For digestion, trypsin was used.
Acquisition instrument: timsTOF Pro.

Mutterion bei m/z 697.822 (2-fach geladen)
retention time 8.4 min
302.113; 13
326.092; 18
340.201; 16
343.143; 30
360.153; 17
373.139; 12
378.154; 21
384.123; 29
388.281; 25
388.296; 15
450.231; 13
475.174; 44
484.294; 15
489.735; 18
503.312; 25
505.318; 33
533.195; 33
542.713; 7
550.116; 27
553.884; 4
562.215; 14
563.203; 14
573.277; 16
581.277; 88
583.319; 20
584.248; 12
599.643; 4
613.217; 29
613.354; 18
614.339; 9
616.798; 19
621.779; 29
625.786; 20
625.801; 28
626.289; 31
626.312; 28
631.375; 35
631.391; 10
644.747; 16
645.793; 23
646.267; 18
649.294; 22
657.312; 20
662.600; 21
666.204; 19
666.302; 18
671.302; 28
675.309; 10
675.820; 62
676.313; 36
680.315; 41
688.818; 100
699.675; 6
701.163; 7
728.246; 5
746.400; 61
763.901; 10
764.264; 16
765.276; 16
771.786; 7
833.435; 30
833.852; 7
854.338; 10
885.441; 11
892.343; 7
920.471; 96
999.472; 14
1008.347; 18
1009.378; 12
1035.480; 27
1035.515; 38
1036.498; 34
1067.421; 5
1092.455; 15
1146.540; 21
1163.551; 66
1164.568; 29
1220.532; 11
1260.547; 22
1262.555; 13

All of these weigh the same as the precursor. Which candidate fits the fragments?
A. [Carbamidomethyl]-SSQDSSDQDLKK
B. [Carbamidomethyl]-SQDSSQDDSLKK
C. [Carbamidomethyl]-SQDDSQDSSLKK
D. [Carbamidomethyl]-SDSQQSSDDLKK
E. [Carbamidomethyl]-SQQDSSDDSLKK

It is A, [Carbamidomethyl]-SSQDSSDQDLKK. b and y ions that find a matching peak: 14 for A, 6 for B, 2 for C, 6 for D and 2 for E.

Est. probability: 90%
Interpreted peaks: 688.818 p-H2O++; 920.471 y8; 1163.551 y10; 746.400 y6; 475.174 b4; 631.375 y5; 833.435 y7; 625.801 y11++; 1035.480 y9; 503.312 y4; 1146.540 y10-NH3; 616.798 y11-H2O++; 360.153 b3; 573.277 y10-H2O++; 764.264 b7; 388.296 y3; 562.215 b5; 614.339 y5-NH3; 892.343 b8